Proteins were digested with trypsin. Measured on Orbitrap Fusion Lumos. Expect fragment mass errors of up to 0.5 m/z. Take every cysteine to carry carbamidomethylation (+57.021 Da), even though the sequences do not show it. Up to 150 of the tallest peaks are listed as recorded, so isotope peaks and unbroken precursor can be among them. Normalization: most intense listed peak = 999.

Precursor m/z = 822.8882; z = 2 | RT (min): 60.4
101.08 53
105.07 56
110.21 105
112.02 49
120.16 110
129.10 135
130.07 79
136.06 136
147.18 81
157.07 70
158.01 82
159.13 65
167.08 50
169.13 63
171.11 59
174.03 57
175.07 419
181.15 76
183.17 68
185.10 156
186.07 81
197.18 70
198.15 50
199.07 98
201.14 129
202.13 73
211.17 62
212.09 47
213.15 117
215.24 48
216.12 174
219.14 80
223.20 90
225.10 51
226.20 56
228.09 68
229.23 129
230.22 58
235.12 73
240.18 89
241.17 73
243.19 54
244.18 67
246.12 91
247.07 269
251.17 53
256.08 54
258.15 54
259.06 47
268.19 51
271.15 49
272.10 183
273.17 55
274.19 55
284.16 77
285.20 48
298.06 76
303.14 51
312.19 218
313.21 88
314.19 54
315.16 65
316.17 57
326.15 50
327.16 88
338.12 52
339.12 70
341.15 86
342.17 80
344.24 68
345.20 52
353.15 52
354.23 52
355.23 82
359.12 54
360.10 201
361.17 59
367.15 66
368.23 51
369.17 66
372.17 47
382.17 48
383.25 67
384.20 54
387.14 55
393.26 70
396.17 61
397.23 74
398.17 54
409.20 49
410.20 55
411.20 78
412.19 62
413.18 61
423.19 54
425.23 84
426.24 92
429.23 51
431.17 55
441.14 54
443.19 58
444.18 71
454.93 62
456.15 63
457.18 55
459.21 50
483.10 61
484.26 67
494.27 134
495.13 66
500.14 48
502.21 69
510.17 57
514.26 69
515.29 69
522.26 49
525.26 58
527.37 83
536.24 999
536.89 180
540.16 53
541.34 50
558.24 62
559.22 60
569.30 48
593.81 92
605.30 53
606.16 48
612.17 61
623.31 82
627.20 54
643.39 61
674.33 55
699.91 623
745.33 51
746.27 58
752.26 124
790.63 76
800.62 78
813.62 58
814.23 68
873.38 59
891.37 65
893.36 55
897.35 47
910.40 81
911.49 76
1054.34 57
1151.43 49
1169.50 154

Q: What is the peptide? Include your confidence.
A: MDLVDYREETFAR [99%]

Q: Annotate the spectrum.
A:
mz,ion
120.16,Imm-F
136.06,Imm-Y
157.07,y1-H2O
158.01,y1-NH3
175.07,y1
219.14,a2
228.09,y2-H2O
246.12,y2
247.07,b2
360.10,b3
361.17,b3 iso1
393.26,y3
431.17,a4
441.14,b4-H2O
459.21,b4
494.27,y4
527.37,y8-H2O++
536.24,y8++
593.81,y9++
605.30,y5-H2O
623.31,y5
699.91,y11++
752.26,y6
891.37,y7-NH3
893.36,b7
1151.43,b9
1169.50,y9-NH3

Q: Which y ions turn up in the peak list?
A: y1, y2, y3, y4, y5, y6, y8, y9 and y11.